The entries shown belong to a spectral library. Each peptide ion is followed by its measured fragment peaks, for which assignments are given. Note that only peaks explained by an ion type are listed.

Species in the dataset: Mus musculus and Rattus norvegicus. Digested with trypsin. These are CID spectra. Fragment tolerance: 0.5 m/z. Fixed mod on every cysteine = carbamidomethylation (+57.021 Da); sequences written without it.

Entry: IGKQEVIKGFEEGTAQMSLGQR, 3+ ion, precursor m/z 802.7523
360.2, 21% (y3)
427.3, 12% (b4)
473.2, 16% (y4)
560.4, 64% (y5)
655.4, 35% (b6)
656.4, 11% (b6 isotope)
680.1, 13% (b12++)
691.4, 75% (y6)
692.5, 20% (y6 isotope)
746.1, 32% (y20+++)
755.8, 21% (y14++)
759.0, 50% (b14++)
765.2, 23% (y21+++)
768.4, 47% (b7)
769.4, 15% (b7 isotope)
819.5, 100% (y7)
820.4, 43% (y7 isotope)
849.7, 11% (b16-H2O++)
858.6, 26% (b16++)
876.8, 33% (y16++)
890.5, 57% (y8)
891.5, 18% (y8 isotope)
896.4, 11% (b8)
923.9, 22% (b17++)
925.9, 22% (y17++)
967.5, 16% (b18++)
990.9, 66% (y18++)
1024.2, 34% (b19++)
1048.5, 41% (y10)
1049.6, 16% (y10 isotope)
1054.8, 62% (y19++)
1177.6, 16% (y11)
1510.7, 12% (y14)
Probability: 0.99